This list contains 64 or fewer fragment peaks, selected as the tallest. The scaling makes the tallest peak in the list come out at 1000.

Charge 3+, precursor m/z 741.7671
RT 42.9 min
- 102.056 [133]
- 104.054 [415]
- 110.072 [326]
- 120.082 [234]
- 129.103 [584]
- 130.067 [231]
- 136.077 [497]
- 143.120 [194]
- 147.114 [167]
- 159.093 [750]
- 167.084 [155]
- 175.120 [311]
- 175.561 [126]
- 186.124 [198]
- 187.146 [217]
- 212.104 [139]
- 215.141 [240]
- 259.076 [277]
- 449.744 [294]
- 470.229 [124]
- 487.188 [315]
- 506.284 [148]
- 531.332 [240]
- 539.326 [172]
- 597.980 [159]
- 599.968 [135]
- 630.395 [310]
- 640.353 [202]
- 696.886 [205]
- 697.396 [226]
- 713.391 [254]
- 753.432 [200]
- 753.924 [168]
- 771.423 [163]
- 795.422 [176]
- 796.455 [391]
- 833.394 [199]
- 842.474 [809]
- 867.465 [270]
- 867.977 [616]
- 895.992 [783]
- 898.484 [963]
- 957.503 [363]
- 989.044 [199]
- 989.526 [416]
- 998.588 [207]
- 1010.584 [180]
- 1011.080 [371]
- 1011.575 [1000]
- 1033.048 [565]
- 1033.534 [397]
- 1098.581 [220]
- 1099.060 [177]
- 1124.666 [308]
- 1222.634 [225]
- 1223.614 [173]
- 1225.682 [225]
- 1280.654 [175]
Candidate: TINRIDGQIITPSQILKEIA
Estimated confidence: very likely, 90%
Mods: none
Elemental formula: C98H171N27O31
Calculated monoisotopic mass: 2222.2634 Da
Precursor mass error: +7.2 ppm
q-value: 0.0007
Order not shown by the fragments: T1-I2, N3-D6, G7-Q8, P12-E18, I19-A20
Peak assignments: 998.588 is y9, 215.141 is b2, 713.391 is b6, 898.484 is b8, 449.744 is b8++, 1011.575 is b9, 506.284 is b9++, 1124.666 is b10, 1225.682 is b11, 1011.080 is b18++, 696.886 is b13-NH3++, 187.146 is a2, 539.326 is internal PSQIL, 102.056 is E immonium

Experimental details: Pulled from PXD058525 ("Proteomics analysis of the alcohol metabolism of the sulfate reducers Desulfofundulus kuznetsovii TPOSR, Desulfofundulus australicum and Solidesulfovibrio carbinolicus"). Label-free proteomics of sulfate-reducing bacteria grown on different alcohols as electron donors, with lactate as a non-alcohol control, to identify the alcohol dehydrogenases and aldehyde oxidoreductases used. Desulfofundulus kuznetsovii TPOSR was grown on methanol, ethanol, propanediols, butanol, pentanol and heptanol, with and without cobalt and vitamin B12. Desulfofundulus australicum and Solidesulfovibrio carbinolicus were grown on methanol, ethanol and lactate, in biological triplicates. The sample: material: cells; genotype: wild type; treatment: electron donor: methanol; dose: 20 mM; medium: sulfate basal medium with cobalt and vitamin B12; time: mid-exponential phase. The enzyme used for digestion was trypsin. Precursors were fragmented using HCD; instrument: Orbitrap Exploris 480.